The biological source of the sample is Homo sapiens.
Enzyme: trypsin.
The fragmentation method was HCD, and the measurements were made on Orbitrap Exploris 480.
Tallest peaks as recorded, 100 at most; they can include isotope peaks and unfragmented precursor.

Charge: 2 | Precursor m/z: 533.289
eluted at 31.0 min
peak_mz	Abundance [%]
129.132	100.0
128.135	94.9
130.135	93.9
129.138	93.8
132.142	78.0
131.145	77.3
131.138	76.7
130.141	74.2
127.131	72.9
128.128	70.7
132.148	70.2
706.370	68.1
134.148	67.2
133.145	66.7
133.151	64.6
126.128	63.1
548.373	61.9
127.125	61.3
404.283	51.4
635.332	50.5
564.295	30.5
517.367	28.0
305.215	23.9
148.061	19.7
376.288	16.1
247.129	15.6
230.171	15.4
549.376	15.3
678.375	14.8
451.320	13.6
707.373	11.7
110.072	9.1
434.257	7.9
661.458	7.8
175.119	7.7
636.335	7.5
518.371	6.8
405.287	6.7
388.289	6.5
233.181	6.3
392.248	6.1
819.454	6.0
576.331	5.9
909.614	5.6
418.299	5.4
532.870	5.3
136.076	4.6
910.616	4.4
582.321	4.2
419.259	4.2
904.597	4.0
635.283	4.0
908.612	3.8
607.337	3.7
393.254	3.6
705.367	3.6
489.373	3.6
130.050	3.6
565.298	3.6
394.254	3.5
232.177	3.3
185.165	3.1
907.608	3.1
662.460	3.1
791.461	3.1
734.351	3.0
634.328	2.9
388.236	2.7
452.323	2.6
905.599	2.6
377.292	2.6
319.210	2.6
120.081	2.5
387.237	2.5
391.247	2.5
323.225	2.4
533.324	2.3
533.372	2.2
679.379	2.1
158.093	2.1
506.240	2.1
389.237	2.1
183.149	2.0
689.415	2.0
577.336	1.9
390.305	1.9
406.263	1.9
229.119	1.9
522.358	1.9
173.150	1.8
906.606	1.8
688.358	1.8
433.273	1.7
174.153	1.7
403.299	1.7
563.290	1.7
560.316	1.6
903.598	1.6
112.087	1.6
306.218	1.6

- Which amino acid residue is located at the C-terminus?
  E, glutamate.

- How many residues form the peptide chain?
  Residue count: 8.

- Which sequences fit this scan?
  1. [+304.2071]-SGDAAIVE, 0.99

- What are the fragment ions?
  148.061 [y1+], 247.129 [y2+], 392.248 [b1+], 564.295 [b3+], 635.332 [b4+], 706.370 [b5+], 819.454 [b6+], 130.050 [y1-H2O+], 229.119 [y2-H2O+], 688.358 [b5-H2O+], 607.337 [a4+], 678.375 [a5+], 791.461 [a6+], 305.215 [intact tag], 126.128 [tag reporter], 127.125 [tag reporter], 127.131 [tag reporter], 128.128 [tag reporter], 128.135 [tag reporter], 129.132 [tag reporter], 129.138 [tag reporter], 130.135 [tag reporter], 130.141 [tag reporter], 131.138 [tag reporter], 131.145 [tag reporter], 132.142 [tag reporter], 132.148 [tag reporter], 133.145 [tag reporter], 133.151 [tag reporter], 134.148 [tag reporter], 306.218 [intact tag M+1], 565.298 [b3+ M+1], 636.335 [b4+ M+1], 679.379 [a5+ M+1], 707.373 [b5+ M+1]